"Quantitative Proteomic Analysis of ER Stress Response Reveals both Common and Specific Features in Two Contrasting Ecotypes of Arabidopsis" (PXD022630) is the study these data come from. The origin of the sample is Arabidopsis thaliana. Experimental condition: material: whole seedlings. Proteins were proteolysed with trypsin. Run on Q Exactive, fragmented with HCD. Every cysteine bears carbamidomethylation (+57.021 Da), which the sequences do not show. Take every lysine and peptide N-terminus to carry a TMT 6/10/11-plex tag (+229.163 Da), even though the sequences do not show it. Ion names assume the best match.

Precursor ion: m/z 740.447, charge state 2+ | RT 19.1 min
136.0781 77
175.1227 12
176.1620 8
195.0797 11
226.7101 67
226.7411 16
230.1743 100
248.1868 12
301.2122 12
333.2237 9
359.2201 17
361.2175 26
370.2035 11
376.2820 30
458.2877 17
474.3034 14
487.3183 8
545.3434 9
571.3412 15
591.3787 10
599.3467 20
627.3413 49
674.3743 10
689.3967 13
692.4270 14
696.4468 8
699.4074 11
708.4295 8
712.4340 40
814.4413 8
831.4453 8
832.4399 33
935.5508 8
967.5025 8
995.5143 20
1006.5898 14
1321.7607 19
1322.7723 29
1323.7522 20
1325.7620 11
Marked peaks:
230.1743  intact tag
333.2237  a1
361.2175  b1
376.2820  y1
474.3034  b2
545.3434  b3
591.3787  y4
689.3967  b5
692.4270  y5
935.5508  y8
1006.5898  y9
Likeliest peptide: MLAGSVTGGTK (very strong)
Calculated mass: 1478.8532 Da
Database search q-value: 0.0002
Neutral mass: 1478.879 Da
Order not shown by the fragments: G4-S5, G8-T10